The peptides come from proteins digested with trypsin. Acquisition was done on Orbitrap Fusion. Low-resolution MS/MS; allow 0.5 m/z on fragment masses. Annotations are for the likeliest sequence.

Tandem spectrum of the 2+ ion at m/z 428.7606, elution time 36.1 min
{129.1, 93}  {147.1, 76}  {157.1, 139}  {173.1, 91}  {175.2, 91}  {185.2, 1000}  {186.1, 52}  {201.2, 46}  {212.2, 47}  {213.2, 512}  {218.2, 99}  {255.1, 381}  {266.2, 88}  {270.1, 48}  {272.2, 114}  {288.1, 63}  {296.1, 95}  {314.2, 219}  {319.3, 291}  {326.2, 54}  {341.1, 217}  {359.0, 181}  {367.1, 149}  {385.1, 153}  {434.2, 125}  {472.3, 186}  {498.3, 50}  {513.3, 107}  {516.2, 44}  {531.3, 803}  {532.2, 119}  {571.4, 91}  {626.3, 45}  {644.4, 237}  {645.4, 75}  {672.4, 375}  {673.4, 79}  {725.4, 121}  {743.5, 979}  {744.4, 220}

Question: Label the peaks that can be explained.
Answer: 147.1 y1 +K, 218.2 y2 +A, 319.3 y3 +T, 434.2 y4 +D, 531.3 y5 +P, 266.2 y5++, 644.4 y6 +I, 743.5 y7 +V, 213.2 b2 +LV, 326.2 b3 +I, 129.1 y1-H2O, 201.2 y2-NH3, 513.3 y5-H2O, 626.3 y6-H2O, 725.4 y7-H2O, 185.2 a2, 532.2 y5 13C, 645.4 y6 13C, 744.4 y7 13C

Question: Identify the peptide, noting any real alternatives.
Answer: LVIPDTAK
P(correct): 99%
Alternatives: none found